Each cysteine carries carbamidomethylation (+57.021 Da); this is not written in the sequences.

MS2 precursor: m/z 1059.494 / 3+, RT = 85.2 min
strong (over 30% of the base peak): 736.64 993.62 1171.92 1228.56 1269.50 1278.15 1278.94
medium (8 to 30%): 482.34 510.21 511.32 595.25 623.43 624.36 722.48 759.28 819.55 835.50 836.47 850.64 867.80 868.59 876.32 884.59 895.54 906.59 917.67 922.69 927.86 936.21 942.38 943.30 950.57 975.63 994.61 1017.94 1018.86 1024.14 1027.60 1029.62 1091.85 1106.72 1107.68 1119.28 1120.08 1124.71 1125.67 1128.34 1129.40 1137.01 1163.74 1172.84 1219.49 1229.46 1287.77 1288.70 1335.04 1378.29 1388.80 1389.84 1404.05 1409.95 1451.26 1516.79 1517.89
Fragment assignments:
482.34 a4
623.43 b5
624.36 b5 M+1
722.48 b6
819.55 y6
835.50 b7
836.47 b7 M+1
850.64 b16-H2O^2+
884.59 y15^2+
906.59 y7
922.69 b8
942.38 y16^2+
975.63 b9-H2O
993.62 b9
994.61 b9 M+1
1106.72 b10
1124.71 y9
1125.67 y9 M+1
1128.34 y20^2+
1171.92 y21^2+
1228.56 y22^2+
1287.77 y10
1288.70 y10 M+1
1388.80 y11
1389.84 y11 M+1
1409.95 b13
1451.26 y26^2+
1516.79 y13
1517.89 y13 M+1
Candidates:
* (+27.99)-CSPHLVLSALTSDNHGATYAFSGTHYWR (confidence 0.80)
* CS(+27.99)PHLVLSALTSDNHGATYAFSGTHYWR (confidence 0.05)
Same sequence; the site is what is uncertain.

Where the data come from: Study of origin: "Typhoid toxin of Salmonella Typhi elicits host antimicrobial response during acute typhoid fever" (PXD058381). The biological source of the sample is Homo sapiens. Recorded for this sample: material: blood plasma, immunodepleted of 14 abundant proteins. Digestion protease: trypsin. The spectra come from LTQ Orbitrap Elite, and fragmentation was by CID. Fragments were measured at unit resolution, so match them within 0.5 m/z.